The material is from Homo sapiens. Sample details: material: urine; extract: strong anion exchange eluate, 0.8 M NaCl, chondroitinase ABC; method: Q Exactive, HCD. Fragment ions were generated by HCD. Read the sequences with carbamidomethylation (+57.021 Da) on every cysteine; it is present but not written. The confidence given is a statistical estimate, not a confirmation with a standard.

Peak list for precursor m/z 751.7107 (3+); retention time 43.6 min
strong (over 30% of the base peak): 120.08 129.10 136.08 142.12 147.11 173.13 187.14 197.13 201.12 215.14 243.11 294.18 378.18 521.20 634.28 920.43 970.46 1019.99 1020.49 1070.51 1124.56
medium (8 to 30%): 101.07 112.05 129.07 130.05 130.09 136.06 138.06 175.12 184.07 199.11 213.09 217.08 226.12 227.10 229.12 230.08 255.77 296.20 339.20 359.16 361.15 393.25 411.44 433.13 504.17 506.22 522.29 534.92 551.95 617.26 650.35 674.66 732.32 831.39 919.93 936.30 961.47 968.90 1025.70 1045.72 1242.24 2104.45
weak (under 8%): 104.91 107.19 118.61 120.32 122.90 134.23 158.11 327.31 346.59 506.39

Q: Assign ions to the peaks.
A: b2 at 215.14 | y17++ iso1 at 1020.49 | y9 at 1124.56 | a2 at 187.14 | y1-H2O at 129.10 | y3++ at 197.13 | internal-TV-CO at 173.13 | internal-QN at 243.11 | y16++ at 970.46 | y17++ at 1019.99 | y1 at 147.11 | internal-TV at 201.12 | imm. F at 120.08 | y2 at 294.18 | y18++ at 1070.51 | y1-NH3 at 130.09 | b3-H2O at 296.20 | y3 at 393.25 | internal-TD at 217.08 | internal-PEFTQE at 732.32 | imm. Q at 101.07 | internal-TQE at 359.16 | internal-PE at 227.10 | internal-ND at 230.08 | internal-EV at 229.12 | y15++ at 919.93 | y5 at 650.35 | internal-PE-CO at 199.11 | internal-EFTQ at 506.22 | y4 at 522.29

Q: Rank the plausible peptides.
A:
#1 ITVTDQNDNKPEFTQEVFK - 99%

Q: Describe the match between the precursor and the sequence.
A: Theoretical m/z = 751.7060, thus error = +6.3 ppm.

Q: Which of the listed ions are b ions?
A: b2.